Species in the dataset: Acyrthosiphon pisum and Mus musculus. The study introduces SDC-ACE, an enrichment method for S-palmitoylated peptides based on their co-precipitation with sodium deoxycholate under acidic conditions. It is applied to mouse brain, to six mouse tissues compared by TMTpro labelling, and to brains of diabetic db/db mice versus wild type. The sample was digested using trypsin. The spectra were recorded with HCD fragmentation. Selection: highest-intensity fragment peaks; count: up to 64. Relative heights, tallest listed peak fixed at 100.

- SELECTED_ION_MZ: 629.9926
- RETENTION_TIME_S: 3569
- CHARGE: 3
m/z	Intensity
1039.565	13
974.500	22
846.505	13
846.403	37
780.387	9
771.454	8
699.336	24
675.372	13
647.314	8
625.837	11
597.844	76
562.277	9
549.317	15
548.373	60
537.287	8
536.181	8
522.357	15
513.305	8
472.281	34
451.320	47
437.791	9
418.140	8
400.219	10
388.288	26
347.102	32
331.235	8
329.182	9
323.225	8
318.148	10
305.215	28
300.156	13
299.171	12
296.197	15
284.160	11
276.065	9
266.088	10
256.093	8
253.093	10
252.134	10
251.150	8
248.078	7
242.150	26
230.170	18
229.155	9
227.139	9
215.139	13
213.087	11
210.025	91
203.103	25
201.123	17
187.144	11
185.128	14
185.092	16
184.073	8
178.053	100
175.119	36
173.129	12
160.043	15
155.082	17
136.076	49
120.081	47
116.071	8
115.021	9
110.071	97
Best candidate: AC(+57.02)DALYPPGPPSNPK(+304.21), 0.99
Chemical formula: C78[13C]7H131N19[15N]2O25S | Monoisotopic mass: 1886.9521 Da | Mass error: +2.0 ppm | Matched intensity: 28% | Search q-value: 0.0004 | Protein: Titin (Ttn, A2ASS6) | Order taken from the database: A1-D3, L5-Y6, P8-G9, P11-N13
What each peak is: y1 at 451.320, y2 at 548.373, y5 at 846.505, y6++ at 472.281, y8++ at 549.317, y9++ at 597.844, b3 at 347.102, b4 at 418.140, internal PPG at 252.134, internal DAL at 300.156, immonium Y at 136.076, cleaved tag at 305.215